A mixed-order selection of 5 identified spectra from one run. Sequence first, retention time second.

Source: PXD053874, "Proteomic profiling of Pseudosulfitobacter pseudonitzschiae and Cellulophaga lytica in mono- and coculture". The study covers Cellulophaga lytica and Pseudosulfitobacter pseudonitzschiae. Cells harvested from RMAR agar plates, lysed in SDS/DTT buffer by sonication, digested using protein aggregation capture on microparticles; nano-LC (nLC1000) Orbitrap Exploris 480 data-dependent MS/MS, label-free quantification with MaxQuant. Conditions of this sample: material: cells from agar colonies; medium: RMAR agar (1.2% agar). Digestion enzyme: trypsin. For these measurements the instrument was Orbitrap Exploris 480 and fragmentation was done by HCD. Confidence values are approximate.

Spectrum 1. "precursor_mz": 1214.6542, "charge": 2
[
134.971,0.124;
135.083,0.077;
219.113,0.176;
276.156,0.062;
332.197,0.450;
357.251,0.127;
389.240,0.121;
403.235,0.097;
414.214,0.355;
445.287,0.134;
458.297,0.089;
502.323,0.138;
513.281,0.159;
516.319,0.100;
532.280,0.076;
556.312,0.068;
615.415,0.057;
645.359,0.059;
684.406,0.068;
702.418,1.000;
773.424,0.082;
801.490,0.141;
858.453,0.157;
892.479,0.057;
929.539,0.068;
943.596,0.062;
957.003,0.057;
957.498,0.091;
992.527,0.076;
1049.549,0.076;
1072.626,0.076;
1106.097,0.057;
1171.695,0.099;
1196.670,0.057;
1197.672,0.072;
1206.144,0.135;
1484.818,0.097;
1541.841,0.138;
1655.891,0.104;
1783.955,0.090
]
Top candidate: AFLIAEGANGPTDVEAEKILLEK 0.99
Peak annotations:
[
134.971,0.124 = unknown;
135.083,0.077 = unknown;
219.113,0.176 = b_2;
276.156,0.062 = y_2;
332.197,0.450 = b_3;
357.251,0.127 = unknown;
389.240,0.121 = y_3;
403.235,0.097 = unknown;
414.214,0.355 = unknown;
445.287,0.134 = b_4;
458.297,0.089 = unknown;
502.323,0.138 = y_4;
513.281,0.159 = unknown;
516.319,0.100 = b_5;
532.280,0.076 = unknown;
556.312,0.068 = unknown;
615.415,0.057 = y_5;
645.359,0.059 = b_6;
684.406,0.068 = unknown;
702.418,1.000 = unknown;
773.424,0.082 = b_8;
801.490,0.141 = unknown;
858.453,0.157 = unknown;
892.479,0.057 = y_17^2;
929.539,0.068 = unknown;
943.596,0.062 = y_8;
957.003,0.057 = y_18^2;
957.498,0.091 = y_18^2+i;
992.527,0.076 = y_19^2;
1049.549,0.076 = unknown;
1072.626,0.076 = y_9;
1106.097,0.057 = unknown;
1171.695,0.099 = y_10;
1196.670,0.057 = unknown;
1197.672,0.072 = unknown;
1206.144,0.135 = p-NH3^2;
1484.818,0.097 = y_13;
1541.841,0.138 = y_14;
1655.891,0.104 = y_15;
1783.955,0.090 = y_17
]
Eluted at 37.7 min

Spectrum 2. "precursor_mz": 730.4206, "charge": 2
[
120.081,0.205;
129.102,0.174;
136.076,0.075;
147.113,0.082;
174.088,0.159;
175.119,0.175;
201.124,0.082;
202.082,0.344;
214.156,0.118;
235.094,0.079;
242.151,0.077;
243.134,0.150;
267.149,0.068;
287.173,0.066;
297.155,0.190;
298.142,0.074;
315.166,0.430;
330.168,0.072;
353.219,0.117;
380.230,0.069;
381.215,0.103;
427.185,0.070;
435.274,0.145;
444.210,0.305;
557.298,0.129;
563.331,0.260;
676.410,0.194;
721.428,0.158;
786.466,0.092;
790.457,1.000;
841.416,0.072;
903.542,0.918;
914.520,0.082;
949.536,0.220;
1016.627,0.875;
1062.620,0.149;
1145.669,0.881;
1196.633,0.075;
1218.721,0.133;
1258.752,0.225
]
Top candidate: NSLELINIQFIR 0.99
Peak annotations:
[
120.081,0.205 = immonium F;
129.102,0.174 = unknown;
136.076,0.075 = unknown;
147.113,0.082 = unknown;
174.088,0.159 = a_2;
175.119,0.175 = y_1;
201.124,0.082 = int(SL);
202.082,0.344 = b_2;
214.156,0.118 = int(IQ-CO);
235.094,0.079 = unknown;
242.151,0.077 = int(IQ);
243.134,0.150 = int(LE);
267.149,0.068 = unknown;
287.173,0.066 = a_3;
297.155,0.190 = b_3-H2O;
298.142,0.074 = b_3-NH3;
315.166,0.430 = b_3;
330.168,0.072 = int(SLE);
353.219,0.117 = unknown;
380.230,0.069 = unknown;
381.215,0.103 = unknown;
427.185,0.070 = b_4-NH3;
435.274,0.145 = y_3;
444.210,0.305 = b_4;
557.298,0.129 = b_5;
563.331,0.260 = y_4;
676.410,0.194 = y_5;
721.428,0.158 = unknown;
786.466,0.092 = unknown;
790.457,1.000 = y_6;
841.416,0.072 = unknown;
903.542,0.918 = y_7;
914.520,0.082 = unknown;
949.536,0.220 = unknown;
1016.627,0.875 = y_8;
1062.620,0.149 = unknown;
1145.669,0.881 = y_9;
1196.633,0.075 = unknown;
1218.721,0.133 = unknown;
1258.752,0.225 = y_10
]
Eluted at 43.2 min

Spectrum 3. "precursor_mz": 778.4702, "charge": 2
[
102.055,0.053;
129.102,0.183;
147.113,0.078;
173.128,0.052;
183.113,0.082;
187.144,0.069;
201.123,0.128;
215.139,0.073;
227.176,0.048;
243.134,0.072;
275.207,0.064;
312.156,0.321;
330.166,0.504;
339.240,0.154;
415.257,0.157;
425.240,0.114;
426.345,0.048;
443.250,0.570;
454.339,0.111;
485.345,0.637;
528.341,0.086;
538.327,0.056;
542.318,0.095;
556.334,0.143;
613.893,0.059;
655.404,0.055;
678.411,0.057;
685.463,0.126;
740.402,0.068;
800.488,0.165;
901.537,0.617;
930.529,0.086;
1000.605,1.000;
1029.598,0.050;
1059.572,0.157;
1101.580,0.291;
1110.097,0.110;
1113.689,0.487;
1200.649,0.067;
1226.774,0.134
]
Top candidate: LSELIVTDSIPLKK 0.99
Peak annotations:
[
102.055,0.053 = immonium E;
129.102,0.183 = y_1-H2O;
147.113,0.078 = y_1;
173.128,0.052 = a_2;
183.113,0.082 = b_2-H2O;
187.144,0.069 = unknown;
201.123,0.128 = b_2;
215.139,0.073 = int(EL-CO);
227.176,0.048 = int(LI);
243.134,0.072 = int(EL);
275.207,0.064 = y_2;
312.156,0.321 = b_3-H2O;
330.166,0.504 = b_3;
339.240,0.154 = int(PLK);
415.257,0.157 = a_4;
425.240,0.114 = b_4-H2O;
426.345,0.048 = unknown;
443.250,0.570 = b_4;
454.339,0.111 = unknown;
485.345,0.637 = y_4;
528.341,0.086 = a_5;
538.327,0.056 = b_5-H2O;
542.318,0.095 = unknown;
556.334,0.143 = b_5;
613.893,0.059 = y_11^2;
655.404,0.055 = b_6;
678.411,0.057 = y_12^2;
685.463,0.126 = y_6;
740.402,0.068 = unknown;
800.488,0.165 = y_7;
901.537,0.617 = y_8;
930.529,0.086 = unknown;
1000.605,1.000 = y_9;
1029.598,0.050 = unknown;
1059.572,0.157 = unknown;
1101.580,0.291 = unknown;
1110.097,0.110 = unknown;
1113.689,0.487 = y_10;
1200.649,0.067 = unknown;
1226.774,0.134 = y_11
]
Eluted at 30.0 min

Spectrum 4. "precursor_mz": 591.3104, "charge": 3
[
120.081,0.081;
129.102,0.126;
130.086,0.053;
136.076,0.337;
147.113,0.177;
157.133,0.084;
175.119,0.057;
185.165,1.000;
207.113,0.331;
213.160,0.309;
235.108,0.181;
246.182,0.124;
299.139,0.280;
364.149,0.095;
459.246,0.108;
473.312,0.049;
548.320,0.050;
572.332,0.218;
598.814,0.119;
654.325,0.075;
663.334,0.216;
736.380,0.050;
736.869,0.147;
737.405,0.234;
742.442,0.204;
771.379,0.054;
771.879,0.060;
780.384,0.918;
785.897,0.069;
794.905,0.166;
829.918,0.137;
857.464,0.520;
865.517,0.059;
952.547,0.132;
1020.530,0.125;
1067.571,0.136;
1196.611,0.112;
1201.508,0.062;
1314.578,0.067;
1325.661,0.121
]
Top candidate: LVSFEEDSKTYNLVK 0.99
Peak annotations:
[
120.081,0.081 = immonium F;
129.102,0.126 = y_1-H2O;
130.086,0.053 = y_1-NH3;
136.076,0.337 = immonium Y;
147.113,0.177 = y_1;
157.133,0.084 = unknown;
175.119,0.057 = unknown;
185.165,1.000 = a_2;
207.113,0.331 = int(SF-CO);
213.160,0.309 = b_2;
235.108,0.181 = int(SF);
246.182,0.124 = y_2;
299.139,0.280 = unknown;
364.149,0.095 = int(SFE);
459.246,0.108 = unknown;
473.312,0.049 = y_4;
548.320,0.050 = unknown;
572.332,0.218 = unknown;
598.814,0.119 = y_10^2;
654.325,0.075 = y_11-H2O^2;
663.334,0.216 = y_11^2;
736.380,0.050 = unknown;
736.869,0.147 = y_12^2;
737.405,0.234 = unknown;
742.442,0.204 = unknown;
771.379,0.054 = y_13-H2O^2;
771.879,0.060 = y_13-H2O^2+i;
780.384,0.918 = y_13^2;
785.897,0.069 = unknown;
794.905,0.166 = unknown;
829.918,0.137 = y_14^2;
857.464,0.520 = unknown;
865.517,0.059 = y_7;
952.547,0.132 = y_8;
1020.530,0.125 = unknown;
1067.571,0.136 = y_9;
1196.611,0.112 = y_10;
1201.508,0.062 = unknown;
1314.578,0.067 = unknown;
1325.661,0.121 = y_11
]
Apparently also in the isolation window: YYDGIIFHR (2+, m/z 592.30): y_1 = 175.119; y_3 = 459.246; y_4 = 572.332; y_7 = 857.464; y_8 = 1020.530
Eluted at 27.8 min

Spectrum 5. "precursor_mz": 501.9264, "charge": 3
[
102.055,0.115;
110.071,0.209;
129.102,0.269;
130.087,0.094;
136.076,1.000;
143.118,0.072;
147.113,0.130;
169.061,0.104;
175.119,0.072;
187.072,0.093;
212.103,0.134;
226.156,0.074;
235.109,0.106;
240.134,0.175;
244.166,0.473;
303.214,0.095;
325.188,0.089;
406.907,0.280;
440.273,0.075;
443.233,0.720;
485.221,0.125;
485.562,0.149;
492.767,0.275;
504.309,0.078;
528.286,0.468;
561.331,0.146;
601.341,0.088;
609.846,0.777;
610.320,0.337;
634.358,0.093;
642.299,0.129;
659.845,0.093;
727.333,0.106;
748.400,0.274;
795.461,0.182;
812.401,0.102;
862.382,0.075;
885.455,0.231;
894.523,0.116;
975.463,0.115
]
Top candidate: EGVYAVHNYNLPK 0.99
Peak annotations:
[
102.055,0.115 = a_1;
110.071,0.209 = immonium H;
129.102,0.269 = y_1-H2O;
130.087,0.094 = y_1-NH3;
136.076,1.000 = immonium Y;
143.118,0.072 = unknown;
147.113,0.130 = y_1;
169.061,0.104 = b_2-H2O;
175.119,0.072 = unknown;
187.072,0.093 = b_2;
212.103,0.134 = unknown;
226.156,0.074 = y_2-H2O;
235.109,0.106 = int(YA);
240.134,0.175 = unknown;
244.166,0.473 = y_2;
303.214,0.095 = unknown;
325.188,0.089 = int(NLP);
406.907,0.280 = unknown;
440.273,0.075 = unknown;
443.233,0.720 = y_7^2;
485.221,0.125 = unknown;
485.562,0.149 = unknown;
492.767,0.275 = y_8^2;
504.309,0.078 = unknown;
528.286,0.468 = y_9^2;
561.331,0.146 = unknown;
601.341,0.088 = unknown;
609.846,0.777 = unknown;
610.320,0.337 = unknown;
634.358,0.093 = y_5;
642.299,0.129 = unknown;
659.845,0.093 = unknown;
727.333,0.106 = unknown;
748.400,0.274 = y_6;
795.461,0.182 = unknown;
812.401,0.102 = unknown;
862.382,0.075 = unknown;
885.455,0.231 = y_7;
894.523,0.116 = unknown;
975.463,0.115 = unknown
]
Eluted at 22.4 min